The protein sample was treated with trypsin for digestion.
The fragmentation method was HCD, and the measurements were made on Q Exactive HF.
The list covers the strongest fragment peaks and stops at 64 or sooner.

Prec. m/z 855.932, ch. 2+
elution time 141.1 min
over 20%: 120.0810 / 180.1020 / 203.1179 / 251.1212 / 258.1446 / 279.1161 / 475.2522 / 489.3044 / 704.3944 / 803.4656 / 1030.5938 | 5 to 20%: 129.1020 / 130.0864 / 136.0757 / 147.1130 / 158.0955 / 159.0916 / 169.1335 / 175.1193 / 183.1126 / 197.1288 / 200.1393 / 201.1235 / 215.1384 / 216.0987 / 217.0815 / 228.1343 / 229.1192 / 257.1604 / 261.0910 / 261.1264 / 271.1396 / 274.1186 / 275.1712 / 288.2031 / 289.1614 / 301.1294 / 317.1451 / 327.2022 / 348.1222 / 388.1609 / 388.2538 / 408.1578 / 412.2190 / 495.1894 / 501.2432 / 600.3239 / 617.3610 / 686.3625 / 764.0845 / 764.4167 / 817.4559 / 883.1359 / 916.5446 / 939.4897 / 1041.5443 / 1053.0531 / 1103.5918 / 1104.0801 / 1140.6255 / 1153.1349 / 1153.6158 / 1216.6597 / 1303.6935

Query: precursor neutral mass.
1709.849 Da. Working: subtract the proton mass 1.00728 from the m/z, then multiply by 2.

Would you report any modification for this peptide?
No, there is none to report.

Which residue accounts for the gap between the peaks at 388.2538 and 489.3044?
Between the peaks lies a gap of 101.0506, matching threonine (T), for which the residue mass is 101.0477.

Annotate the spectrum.
y1 (147.11) | y2 (275.17) | y3 (388.25) | y4 (489.30) | y5 (617.36) | y6 (704.39) | y7 (803.47) | y8 (916.54) | y9 (1030.59) | y10 (1216.66) | y11 (1303.69) | b2 (279.12) | b3 (408.16) | b4 (495.19) | y1-H2O (129.10) | y1-NH3 (130.09) | y2-H2O (257.16) | y2-NH3 (258.14) | a2 (251.12) | internal TL-H2O (197.13) | internal NL-CO (200.14) | internal TL (215.14) | internal SQ (216.10) | internal ES (217.08) | internal NL (228.13) | internal ME (261.09) | internal SW (274.12) | internal WN (301.13) | internal SQT (317.15) | internal NLV (327.20) | internal MES (348.12) | internal SWN (388.16) | internal SWNL (501.24) | Imm-F (120.08) | Imm-W (159.09)

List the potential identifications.
FMESWNLVSQTLQK - firm, 99%